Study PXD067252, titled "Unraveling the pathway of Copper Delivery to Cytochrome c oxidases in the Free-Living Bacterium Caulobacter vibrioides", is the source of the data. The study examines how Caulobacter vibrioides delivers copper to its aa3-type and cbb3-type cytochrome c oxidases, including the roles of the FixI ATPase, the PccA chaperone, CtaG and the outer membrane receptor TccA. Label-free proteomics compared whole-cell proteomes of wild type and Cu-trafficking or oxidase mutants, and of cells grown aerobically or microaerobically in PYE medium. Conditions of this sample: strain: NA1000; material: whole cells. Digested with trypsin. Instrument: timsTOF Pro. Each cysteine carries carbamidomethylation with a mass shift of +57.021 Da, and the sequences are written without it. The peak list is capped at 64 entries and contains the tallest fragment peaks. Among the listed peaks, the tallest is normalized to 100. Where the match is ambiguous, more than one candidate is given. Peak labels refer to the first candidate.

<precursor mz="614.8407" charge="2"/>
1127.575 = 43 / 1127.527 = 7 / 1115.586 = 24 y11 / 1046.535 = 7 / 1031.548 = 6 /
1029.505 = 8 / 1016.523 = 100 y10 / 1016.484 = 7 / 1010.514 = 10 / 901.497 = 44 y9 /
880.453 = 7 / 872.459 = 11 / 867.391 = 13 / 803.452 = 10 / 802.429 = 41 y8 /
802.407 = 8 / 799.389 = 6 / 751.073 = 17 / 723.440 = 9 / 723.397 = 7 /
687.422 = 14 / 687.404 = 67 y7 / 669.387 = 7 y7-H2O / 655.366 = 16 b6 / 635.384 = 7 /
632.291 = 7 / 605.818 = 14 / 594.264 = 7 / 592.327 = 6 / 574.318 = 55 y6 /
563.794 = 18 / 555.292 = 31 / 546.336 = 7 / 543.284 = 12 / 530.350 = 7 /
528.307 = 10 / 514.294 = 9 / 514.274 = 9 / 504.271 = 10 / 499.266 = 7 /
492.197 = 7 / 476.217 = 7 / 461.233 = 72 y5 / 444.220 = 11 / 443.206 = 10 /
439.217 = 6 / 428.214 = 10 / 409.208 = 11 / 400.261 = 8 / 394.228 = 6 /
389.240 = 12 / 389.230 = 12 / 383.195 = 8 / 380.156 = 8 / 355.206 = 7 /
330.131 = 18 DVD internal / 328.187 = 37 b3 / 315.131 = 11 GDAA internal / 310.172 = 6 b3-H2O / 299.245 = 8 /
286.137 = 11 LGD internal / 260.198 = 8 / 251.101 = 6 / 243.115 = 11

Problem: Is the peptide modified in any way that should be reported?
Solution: None.

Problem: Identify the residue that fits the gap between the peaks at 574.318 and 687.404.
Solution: Observed 113.086, residue mass 113.084, matched to leucine or isoleucine (L/I).

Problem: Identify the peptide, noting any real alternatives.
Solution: LVDVDLLGDAAK, 99%

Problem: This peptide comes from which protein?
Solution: Endoglucanase H (CCNA_02137, A0A0H3C9N9), residues 732 to 743.